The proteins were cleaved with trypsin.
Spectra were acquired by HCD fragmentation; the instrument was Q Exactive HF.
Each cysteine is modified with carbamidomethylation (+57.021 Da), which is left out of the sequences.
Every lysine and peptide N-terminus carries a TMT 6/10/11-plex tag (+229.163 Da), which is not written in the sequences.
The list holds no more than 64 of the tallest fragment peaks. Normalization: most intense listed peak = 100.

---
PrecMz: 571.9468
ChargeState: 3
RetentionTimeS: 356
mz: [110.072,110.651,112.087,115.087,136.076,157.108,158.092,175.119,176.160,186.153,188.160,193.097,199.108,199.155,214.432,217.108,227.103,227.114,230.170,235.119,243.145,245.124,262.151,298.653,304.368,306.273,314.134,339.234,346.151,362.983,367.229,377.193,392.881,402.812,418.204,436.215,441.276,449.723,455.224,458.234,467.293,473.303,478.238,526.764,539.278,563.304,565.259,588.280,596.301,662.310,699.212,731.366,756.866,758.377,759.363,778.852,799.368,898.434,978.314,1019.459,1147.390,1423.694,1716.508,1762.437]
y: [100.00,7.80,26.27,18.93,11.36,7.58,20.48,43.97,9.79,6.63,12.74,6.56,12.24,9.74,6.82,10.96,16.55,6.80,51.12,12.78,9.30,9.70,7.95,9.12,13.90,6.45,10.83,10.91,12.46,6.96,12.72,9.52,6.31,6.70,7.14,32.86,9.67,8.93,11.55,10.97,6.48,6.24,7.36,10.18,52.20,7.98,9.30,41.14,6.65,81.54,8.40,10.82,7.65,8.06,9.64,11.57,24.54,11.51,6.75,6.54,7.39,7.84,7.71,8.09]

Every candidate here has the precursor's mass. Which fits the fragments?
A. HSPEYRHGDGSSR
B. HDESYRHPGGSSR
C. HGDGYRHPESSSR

C
Totals of matched b and y ions: 4 for A, 3 for B and 15 for C.

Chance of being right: 99%
Ion assignments:
110.072 → imm. H
662.310 → y6
539.278 → b3
230.170 → tag ion
175.119 → y1
588.280 → y10(2+)
436.215 → y4
112.087 → imm. R-17
799.368 → y7
158.092 → y1-17
227.103 → internal PE
235.119 → internal HP
367.229 → b1
199.108 → internal PE-28
898.434 → b6-17
136.076 → imm. Y
458.234 → b6(2+)
339.234 → a1
314.134 → internal PES
731.366 → a5
526.764 → b7(2+)
245.124 → y2-17
759.363 → b5
377.193 → internal GYR
565.259 → y5
298.653 → b4(2+)
449.723 → b6-17(2+)
262.151 → y2
157.108 → y1-18
478.238 → y8(2+)
418.204 → y4-18
596.301 → b4